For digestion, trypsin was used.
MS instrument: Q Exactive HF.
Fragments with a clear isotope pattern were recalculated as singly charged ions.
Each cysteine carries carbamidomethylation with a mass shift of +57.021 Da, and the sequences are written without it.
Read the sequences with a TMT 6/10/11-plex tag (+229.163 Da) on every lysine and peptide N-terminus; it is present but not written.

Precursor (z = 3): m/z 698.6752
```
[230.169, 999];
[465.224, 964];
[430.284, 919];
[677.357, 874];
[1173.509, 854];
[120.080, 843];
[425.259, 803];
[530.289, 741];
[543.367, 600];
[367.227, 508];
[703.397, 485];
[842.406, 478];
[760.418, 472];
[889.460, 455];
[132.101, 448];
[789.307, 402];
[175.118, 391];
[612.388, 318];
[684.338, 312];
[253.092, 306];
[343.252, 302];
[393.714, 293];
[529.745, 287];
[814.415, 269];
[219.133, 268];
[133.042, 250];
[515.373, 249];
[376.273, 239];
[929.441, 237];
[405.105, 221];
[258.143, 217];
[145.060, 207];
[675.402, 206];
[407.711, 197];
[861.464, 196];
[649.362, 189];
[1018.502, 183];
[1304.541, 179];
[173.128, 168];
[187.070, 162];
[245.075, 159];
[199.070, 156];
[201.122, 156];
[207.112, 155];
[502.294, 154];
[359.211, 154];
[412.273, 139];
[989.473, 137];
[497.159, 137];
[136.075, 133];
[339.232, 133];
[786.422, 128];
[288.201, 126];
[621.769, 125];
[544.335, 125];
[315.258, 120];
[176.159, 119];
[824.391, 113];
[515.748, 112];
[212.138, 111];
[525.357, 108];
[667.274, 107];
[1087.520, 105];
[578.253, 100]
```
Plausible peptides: {"LSLCGEESFGTGSDHIR": 0.99}
Modifications: only the fixed ones; Elemental formula: C85[13C]4H141N24[15N]O31S; Theoretical neutral mass: 2093.0051 Da; Precursor error: -0.6 ppm; Share of listed intensity explained: 45%; Bond coverage: 13 of 16; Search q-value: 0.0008; Observed mass: 2093.004 Da; Order taken from the database: G10-T11, G12-D14
Annotation: imm(F) (120.080); imm(C(cam)) (133.042); y1 (175.118); whole tag (230.169); y2 (288.201); a1 (315.258); b1 (343.252); b2-H2O (412.273); y3 (425.259); b2 (430.284); a3 (515.373); b3-H2O (525.357); b3 (543.367); a4 (675.402); y6 (684.338); b4 (703.397); b5 (760.418); y8-H2O (824.391); y8 (842.406); a6 (861.464); b6 (889.460); y9 (989.473); b7 (1018.502); b8-H2O (1087.520)